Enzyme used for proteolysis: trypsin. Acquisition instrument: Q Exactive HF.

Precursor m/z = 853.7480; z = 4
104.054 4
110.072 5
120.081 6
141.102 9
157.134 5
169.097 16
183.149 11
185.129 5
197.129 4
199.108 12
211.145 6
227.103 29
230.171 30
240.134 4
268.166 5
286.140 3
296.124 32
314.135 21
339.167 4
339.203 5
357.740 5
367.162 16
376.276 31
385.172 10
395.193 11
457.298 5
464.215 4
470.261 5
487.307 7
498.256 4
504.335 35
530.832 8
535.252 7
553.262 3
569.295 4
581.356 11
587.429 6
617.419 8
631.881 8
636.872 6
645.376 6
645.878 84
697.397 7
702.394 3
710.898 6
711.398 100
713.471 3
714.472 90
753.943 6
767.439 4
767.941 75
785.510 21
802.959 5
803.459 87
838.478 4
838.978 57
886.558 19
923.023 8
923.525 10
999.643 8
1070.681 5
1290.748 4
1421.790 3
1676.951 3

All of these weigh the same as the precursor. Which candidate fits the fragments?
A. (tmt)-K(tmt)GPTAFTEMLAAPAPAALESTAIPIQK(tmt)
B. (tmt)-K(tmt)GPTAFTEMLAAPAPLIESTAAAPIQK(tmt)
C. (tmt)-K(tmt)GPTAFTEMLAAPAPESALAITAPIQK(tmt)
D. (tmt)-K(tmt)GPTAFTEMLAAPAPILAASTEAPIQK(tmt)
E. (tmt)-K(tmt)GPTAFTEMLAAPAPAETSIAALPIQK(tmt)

Choose C, (tmt)-K(tmt)GPTAFTEMLAAPAPESALAITAPIQK(tmt). Tally of matched b and y ions: 19 for A, 19 for B, 22 for C, 19 for D and 18 for E.

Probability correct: 99%
Interpreted peaks: 104.054 is imm(M); 120.081 is imm(F); 141.102 is AP-CO internal; 157.134 is LA-CO internal; 169.097 is AP internal; 183.149 is PI-CO internal; 185.129 is LA internal; 199.108 is PT internal; 211.145 is PI internal; 227.103 is PE internal; 230.171 is whole tag; 240.134 is AAP internal; 296.124 is PES-H2O internal; 314.135 is PES internal; 339.203 is PIQ internal; 357.740 is y4^2; 376.276 is y1; 385.172 is APES internal; 395.193 is PAPE internal; 457.298 is b5^2; 487.307 is y2-NH3; 498.256 is PESAL internal; 504.335 is y2; 530.832 is b6^2; 553.262 is PAPESA internal; 569.295 is PESALA internal; 581.356 is b7^2; 587.429 is b1; 617.419 is y3; 636.872 is b8-H2O^2; 645.878 is b8^2; 702.394 is b9-H2O^2; 711.398 is b9^2; 714.472 is y4; 767.941 is b10^2; 785.510 is y5; 803.459 is b11^2; 838.978 is b12^2; 886.558 is y6; 923.023 is b14^2; 923.525 is b14^2 M+1; 999.643 is y7; 1070.681 is y8; 1290.748 is b8; 1421.790 is b9; 1676.951 is b12